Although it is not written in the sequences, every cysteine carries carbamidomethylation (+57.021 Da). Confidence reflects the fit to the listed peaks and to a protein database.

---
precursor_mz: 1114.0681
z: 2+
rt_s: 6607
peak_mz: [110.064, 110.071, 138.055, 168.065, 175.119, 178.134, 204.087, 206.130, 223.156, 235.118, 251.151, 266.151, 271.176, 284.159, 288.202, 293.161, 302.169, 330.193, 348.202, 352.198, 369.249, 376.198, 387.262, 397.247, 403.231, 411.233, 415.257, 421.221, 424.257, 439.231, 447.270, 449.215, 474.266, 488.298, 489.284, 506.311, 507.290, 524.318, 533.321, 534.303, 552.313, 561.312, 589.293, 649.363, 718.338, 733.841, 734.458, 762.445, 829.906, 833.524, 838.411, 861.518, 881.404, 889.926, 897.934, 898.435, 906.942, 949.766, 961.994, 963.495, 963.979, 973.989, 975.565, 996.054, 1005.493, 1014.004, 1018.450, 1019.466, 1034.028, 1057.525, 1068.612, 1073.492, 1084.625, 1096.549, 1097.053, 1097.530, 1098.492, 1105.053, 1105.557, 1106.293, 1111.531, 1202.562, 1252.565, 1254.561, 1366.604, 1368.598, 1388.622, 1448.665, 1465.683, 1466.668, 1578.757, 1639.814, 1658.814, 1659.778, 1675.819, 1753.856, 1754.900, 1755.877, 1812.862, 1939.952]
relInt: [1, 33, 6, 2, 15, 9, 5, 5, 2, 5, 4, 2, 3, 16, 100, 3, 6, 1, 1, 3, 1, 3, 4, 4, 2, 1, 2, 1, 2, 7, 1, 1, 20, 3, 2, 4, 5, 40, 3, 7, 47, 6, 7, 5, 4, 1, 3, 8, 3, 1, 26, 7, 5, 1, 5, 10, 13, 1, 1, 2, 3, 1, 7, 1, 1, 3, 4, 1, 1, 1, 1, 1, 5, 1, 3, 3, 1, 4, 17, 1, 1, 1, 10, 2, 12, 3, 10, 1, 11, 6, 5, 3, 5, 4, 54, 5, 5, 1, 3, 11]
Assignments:
y_1 +R	175.119
y_2 +L	288.202
y_3 +D	403.231
y_4 +A	474.266
y_5 +D	589.293
y_6 +E	718.338
y_7 +Y	881.404
y_8 +H	1018.450
y_10 +HP	1252.565
y_11 +N	1366.604
y_12 +V	1465.683
y_13 +I	1578.757
y_14 +P	1675.819
y_14++	838.411
y_15 +H	1812.862
y_15++	906.942
y_16++ +L	963.495
y_17++ +T	1014.004
y_18++ +S	1057.525
b_3 +LST	302.169
b_4 +L	415.257
b_5 +H	552.313
b_6 +P	649.363
b_7 +I	762.445
b_8 +V	861.518
b_9 +N	975.565
b_15	1753.856
b_17 +AD	1939.952
y_2-NH3	271.176
y_9-NH3	1098.492
y_12-NH3	1448.665
y_14-NH3	1658.814
y_14-NH3++	829.906
y_15-H2O++	897.934
y_15-NH3++	898.435
y_17-NH3++	1005.493
b_3-H2O	284.159
b_4-H2O	397.247
b_5-H2O	534.303
a_4	387.262
a_5	524.318
a_7	734.458
a_8	833.524
precursor-H2O++	1105.053
precursor-NH3++	1105.557
int. LH-CO	223.156
int. HP	235.118
int. LH	251.151
int. LHP	348.202
int. TLH	352.198
int. PIVN	424.257
int. STLH	439.231
int. HPIV	447.270
int. PIVNH	561.312
H immonium	110.071
Match: LSTLHPIVNHPHYEDADLR
ID confidence: 99%
Alternative assignments: n/a
Theoretical neutral mass: 2226.1182 Da; Explained intensity: 83%; Protein: Probable C-mannosyltransferase DPY19L2 (DPY19L2, Q6NUT2); Position in protein: 649-667; Observed mass: 2226.122 Da; Stretches of unproven order: H10-P11

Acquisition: The sample comes from Homo sapiens. Experimental condition: material: ejaculated spermatozoa. The proteins were cleaved with trypsin. Method used for fragmentation: HCD.